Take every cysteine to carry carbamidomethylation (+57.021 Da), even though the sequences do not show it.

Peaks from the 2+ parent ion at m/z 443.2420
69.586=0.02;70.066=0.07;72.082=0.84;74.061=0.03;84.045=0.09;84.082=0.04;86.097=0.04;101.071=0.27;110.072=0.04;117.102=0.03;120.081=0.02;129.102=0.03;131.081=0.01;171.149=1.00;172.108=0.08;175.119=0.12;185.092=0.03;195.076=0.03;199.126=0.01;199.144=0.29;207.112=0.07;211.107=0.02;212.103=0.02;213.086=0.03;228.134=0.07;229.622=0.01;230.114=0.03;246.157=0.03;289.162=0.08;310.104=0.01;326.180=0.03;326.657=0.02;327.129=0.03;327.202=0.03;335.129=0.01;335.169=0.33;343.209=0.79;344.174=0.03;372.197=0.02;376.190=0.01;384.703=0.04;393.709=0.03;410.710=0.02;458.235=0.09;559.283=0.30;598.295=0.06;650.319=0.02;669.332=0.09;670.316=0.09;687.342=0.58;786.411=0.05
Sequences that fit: {"VVQTDPAR": "99%"}
Mods: none
Error: -2.4 ppm
Share of listed intensity explained: 88%
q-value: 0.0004
Protein match: Large ribosomal subunit protein uL3 (rplC, A0A3G8M6I9)
Measured neutral mass: 884.469 Da
Ions assigned:
  175.119 y1
  246.157 y2
  343.209 y3
  458.235 y4
  229.622 y4^2+
  559.283 y5
  687.342 y6
  344.174 y6^2+
  786.411 y7
  393.709 y7^2+
  199.144 b2
  327.202 b3
  326.180 y3-NH3
  669.332 y6-H2O
  670.316 y6-NH3
  335.169 y6-H2O^2+
  384.703 y7-H2O^2+
  171.149 a2
  185.092 int(DP-CO)
  212.103 int(QT-H2O)
  213.086 int(DP)
  228.134 int(VQ)
  230.114 int(QT)
  70.066 immonium P
  72.082 immonium V
  74.061 immonium T
  84.045 immonium Q-NH3
  101.071 immonium Q

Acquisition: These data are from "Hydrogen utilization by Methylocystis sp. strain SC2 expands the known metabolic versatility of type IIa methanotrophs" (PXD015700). Biological source: Methylocystis hydrogenophila. Recorded for this sample: strain: SC2; material: cells. The digest was prepared with trypsin. Instrument of acquisition: Q Exactive.